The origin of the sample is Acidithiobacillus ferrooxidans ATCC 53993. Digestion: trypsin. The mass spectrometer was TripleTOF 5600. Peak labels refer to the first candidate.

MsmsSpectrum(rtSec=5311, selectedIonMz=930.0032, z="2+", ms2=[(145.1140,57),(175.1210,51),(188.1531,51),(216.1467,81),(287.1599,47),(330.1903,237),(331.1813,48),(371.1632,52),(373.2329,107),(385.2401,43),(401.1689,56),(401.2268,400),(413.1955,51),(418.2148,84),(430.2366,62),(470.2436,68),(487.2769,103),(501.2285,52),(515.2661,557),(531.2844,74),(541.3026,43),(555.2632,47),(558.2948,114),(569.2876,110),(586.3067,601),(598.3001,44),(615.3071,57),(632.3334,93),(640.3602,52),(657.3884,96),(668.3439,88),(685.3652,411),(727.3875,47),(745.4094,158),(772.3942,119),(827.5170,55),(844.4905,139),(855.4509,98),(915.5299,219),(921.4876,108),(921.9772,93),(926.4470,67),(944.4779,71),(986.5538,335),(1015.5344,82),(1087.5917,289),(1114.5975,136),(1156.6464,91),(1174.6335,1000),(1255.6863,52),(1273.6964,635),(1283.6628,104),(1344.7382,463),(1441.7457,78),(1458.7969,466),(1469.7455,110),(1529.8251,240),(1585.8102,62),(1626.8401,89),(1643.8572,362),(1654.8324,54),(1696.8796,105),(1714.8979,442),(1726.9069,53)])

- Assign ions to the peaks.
  y1+ = 175.1210; a1+ = 188.1531; b1+ = 216.1467; b2+ = 330.1903; NANA internal = 371.1632; a3+ = 373.2329; AVIT internal = 385.2401; y3-NH3+ = 401.1689; b3+ = 401.2268; b4+ = 515.2661; y4+ = 531.2844; b5-NH3+ = 569.2876; b5+ = 586.3067; y5-NH3+ = 615.3071; y5+ = 632.3334; b6-NH3+ = 668.3439; b6+ = 685.3652; y6+ = 745.4094; b7+ = 772.3942; y7+ = 844.4905; b8-H2O+ = 855.4509; y8+ = 915.5299; prec-NH3++ = 921.4876; b9+ = 944.4779; y9+ = 986.5538; b10+ = 1015.5344; y10+ = 1087.5917; b11+ = 1114.5975; y11-H2O+ = 1156.6464; y11+ = 1174.6335; y12-H2O+ = 1255.6863; y12+ = 1273.6964; y13+ = 1344.7382; y14-NH3+ = 1441.7457; y14+ = 1458.7969; y15+ = 1529.8251; y16-NH3+ = 1626.8401; y16+ = 1643.8572

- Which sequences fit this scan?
  (itraq4)-ANANAVSTAAVITLNER (prob. 99%)